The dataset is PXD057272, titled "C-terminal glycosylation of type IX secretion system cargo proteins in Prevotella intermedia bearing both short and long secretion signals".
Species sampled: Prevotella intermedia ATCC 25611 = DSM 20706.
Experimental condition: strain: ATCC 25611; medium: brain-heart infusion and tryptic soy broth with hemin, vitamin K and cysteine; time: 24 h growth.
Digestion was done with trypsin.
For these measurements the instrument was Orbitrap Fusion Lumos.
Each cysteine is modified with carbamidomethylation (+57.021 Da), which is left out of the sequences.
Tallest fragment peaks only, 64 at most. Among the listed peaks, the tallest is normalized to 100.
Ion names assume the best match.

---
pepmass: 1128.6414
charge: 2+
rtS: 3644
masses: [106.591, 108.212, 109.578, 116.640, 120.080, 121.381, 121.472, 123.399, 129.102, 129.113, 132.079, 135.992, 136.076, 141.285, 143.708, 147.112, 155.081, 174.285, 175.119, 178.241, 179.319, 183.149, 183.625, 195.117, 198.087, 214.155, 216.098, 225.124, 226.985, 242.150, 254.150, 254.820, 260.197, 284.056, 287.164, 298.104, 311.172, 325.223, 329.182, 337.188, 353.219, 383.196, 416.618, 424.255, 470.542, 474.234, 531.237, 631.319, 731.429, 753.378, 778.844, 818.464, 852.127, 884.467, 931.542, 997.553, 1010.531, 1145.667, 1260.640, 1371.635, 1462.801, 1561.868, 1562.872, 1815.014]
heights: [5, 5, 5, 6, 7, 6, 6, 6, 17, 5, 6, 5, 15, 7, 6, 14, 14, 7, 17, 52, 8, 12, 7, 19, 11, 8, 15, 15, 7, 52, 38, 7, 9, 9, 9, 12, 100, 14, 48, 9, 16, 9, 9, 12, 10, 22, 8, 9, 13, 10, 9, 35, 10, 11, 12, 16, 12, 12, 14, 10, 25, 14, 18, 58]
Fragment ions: y1 +K = 147.112, y2 +I = 260.197, y6 = 731.429, y7 +S = 818.464, y8 +I = 931.542, y10 +TL = 1145.667, y13 +STE = 1462.801, y14 +V = 1561.868, y17 +PGV = 1815.014, b2 +IQ = 242.150, b3 +S = 329.182, y1-H2O = 129.102, b2-NH3 = 225.124, b3-H2O = 311.172, b4-H2O = 424.255, a2 = 214.155, PG internal = 155.081, QS-H2O internal = 198.087, QS internal = 216.098, PGV internal = 254.150, PGVV internal = 353.219, y14 iso1 = 1562.872
Best candidate: IQSIPGVVSTETLISLE[Methyl]QSIK (0.85); or another sequence or form (0.15)
Modified residues: methylation on E17; Chemical formula: C100H174N24O34; Calculated monoisotopic mass: 2255.2624 Da; Precursor error: +2.6 ppm; Matched intensity: 56%; Bonds covered: 11 of 20; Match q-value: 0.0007; Residues the ladder does not order: I1-Q2, P5-V7, S9-E11, T12-L13, L16-S19